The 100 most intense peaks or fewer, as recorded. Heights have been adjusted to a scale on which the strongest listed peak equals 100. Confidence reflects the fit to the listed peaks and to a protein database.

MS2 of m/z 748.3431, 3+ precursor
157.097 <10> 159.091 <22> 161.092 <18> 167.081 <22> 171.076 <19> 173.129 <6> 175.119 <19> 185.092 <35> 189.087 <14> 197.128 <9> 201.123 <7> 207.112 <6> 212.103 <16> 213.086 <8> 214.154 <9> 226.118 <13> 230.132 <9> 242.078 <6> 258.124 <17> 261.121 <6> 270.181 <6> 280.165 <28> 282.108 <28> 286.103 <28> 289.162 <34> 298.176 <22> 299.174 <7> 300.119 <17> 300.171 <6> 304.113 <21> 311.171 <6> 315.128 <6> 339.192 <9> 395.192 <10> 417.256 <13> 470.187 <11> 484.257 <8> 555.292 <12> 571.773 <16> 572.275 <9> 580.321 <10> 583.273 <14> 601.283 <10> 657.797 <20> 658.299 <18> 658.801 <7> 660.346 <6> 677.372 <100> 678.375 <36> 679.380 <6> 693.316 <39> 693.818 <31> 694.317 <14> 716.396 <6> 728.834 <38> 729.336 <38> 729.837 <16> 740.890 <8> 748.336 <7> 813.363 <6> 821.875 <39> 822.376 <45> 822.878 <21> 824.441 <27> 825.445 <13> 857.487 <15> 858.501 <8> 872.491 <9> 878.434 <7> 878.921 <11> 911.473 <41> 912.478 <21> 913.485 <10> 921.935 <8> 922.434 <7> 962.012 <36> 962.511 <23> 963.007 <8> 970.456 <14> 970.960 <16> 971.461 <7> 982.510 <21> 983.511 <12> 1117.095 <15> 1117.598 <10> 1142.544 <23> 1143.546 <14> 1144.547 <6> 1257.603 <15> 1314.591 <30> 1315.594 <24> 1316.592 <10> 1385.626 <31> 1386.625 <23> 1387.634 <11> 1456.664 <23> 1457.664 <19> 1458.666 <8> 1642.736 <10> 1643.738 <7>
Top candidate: TSDPSIWAAGDC[+57.0215]ASFPYKGGR [confident]
Modifications: carbamidomethylation on C12
Cleavages seen: 16 of 20
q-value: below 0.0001
Protein's organism: Ruegeria pomeroyi
Observed mass: 2242.007 Da
Residues the ladder does not order: T1-S2, S5-I6, G10-D11
Fragment matches: 677.372: y6+, 822.376: y15++ iso1, 911.473: y8+, 693.316: y13++, 821.875: y15++, 728.834: y14++, 729.336: y14++ iso1, 678.375: y6+ iso1, 185.092: int PS, 289.162: y3+, 693.818: y13++ iso1, 1385.626: y13+, 1314.591: y12+, 282.108: int SDP-H2O, 280.165: int PSI-H2O, 286.103: b3-H2O+, 824.441: y7+, 1315.594: y12+ iso1, 1456.664: y14+, 1142.544: y10+, 1386.625: y13+ iso1, 159.091: imm. W, 298.176: int PSI, 167.081: int PS-H2O, 822.878: y15++ iso2, 912.478: y8+ iso1, 982.510: y9+, 304.113: b3+, 657.797: y12++, 171.076: b2-H2O+, 175.119: y1+, 1457.664: y14+ iso1, 161.092: a2+, 658.299: y12++ iso1, 258.124: int WA, 300.119: int SDP, 970.960: y18++ iso1, 729.837: y14++ iso2, 571.773: y10++, 1143.546: y10+ iso1, 694.317: y13++ iso2, 189.087: b2+, 970.456: y18++, 583.273: b6-H2O+, 417.256: y4+, 825.445: y7+ iso1, 555.292: int PSIWA, 983.511: y9+ iso1, 470.187: b5-H2O+, 1387.634: y13+ iso2, 1642.736: y15+, 580.321: y5+, 913.485: y8+ iso2, 157.097: int PS-CO, 1316.592: y12+ iso2, 601.283: b6+, 572.275: y10++ iso1, 339.192: y6++, 213.086: int DP, 484.257: int PSIW, 921.935: y17++, 1458.666: y14+ iso2, 922.434: y17++ iso1, 658.801: y12++ iso2, 1643.738: y15+ iso1, 971.461: y18++ iso2, 201.123: int SI, 813.363: y15-NH3++, 315.128: int AAGD, 679.380: y6+ iso2, 300.171: int IW, 261.121: int PY, 1144.547: y10+ iso2, 173.129: int SI-CO, 660.346: y6-NH3+

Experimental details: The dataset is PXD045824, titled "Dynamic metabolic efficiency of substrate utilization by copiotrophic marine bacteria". The study covers Alteromonas macleodii and Ruegeria pomeroyi DSS-3. Sample conditions: strain: DSS-3; material: cells; medium: glucose + acetate. Proteins were cut into peptides with trypsin. The experiment used Orbitrap Fusion as its mass spectrometer.